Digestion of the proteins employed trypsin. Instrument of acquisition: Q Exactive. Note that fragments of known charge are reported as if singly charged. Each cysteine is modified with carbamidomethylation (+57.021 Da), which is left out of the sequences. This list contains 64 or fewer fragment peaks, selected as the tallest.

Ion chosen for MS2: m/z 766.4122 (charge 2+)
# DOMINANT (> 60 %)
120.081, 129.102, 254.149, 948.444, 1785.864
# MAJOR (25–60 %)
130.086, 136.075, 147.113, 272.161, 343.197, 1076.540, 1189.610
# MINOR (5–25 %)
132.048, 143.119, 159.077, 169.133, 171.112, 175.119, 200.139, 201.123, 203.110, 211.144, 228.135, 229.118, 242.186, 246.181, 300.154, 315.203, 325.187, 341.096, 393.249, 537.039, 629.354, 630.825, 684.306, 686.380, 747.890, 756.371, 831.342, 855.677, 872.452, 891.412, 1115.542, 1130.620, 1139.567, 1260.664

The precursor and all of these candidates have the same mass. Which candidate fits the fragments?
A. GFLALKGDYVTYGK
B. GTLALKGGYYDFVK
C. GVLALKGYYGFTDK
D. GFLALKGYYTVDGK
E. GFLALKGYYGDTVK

B, GTLALKGGYYDFVK. b and y ion matches: 1 for A, 13 for B, 1 for C, 1 for D and 2 for E.

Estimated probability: 99%
Annotated peaks:
- 120.081: imm. F
- 129.102: y1-H2O
- 130.086: y1-NH3
- 136.075: imm. Y
- 147.113: y1
- 159.077: b2
- 242.186: int LK
- 246.181: y2
- 254.149: b3-H2O
- 272.161: b3
- 315.203: a4
- 325.187: b4-H2O
- 343.197: b4
- 393.249: y3
- 630.825: y11^2
- 891.412: y7
- 948.444: y8
- 1076.540: y9
- 1139.567: b11
- 1189.610: y10
- 1260.664: y11